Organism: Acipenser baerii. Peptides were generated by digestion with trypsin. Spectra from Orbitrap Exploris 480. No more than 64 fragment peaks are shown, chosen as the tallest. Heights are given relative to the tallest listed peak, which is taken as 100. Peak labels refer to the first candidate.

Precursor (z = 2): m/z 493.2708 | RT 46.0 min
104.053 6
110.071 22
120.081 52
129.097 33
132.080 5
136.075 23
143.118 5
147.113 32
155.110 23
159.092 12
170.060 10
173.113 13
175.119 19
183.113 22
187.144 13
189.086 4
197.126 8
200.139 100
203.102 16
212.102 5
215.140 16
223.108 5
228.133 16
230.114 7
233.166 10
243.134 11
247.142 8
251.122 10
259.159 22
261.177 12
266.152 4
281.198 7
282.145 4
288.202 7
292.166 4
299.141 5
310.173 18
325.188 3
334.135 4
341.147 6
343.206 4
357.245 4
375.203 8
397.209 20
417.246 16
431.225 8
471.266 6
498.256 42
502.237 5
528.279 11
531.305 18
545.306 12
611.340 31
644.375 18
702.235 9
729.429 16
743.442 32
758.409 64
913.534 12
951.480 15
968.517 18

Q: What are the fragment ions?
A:
mz,ion
147.113,y1 +K
310.173,y2 +Y
397.209,y3 +S
498.256,y4 +T
611.340,y5 +I
758.409,y6 +F
228.133,b2 +NL
375.203,b3 +F
292.166,y2-18
200.139,a2
187.144,internal IT-28
189.086,internal TS
215.140,internal IT
120.081,imm. F
136.075,imm. Y

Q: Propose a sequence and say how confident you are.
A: NLFITSYK, probability 0.99

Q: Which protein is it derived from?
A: Uncharacterized protein (AOXY_G11032, A0AAD8G467, Acipenser oxyrinchus), residues 730 to 737; the same sequence is also encoded elsewhere (other genes: 2).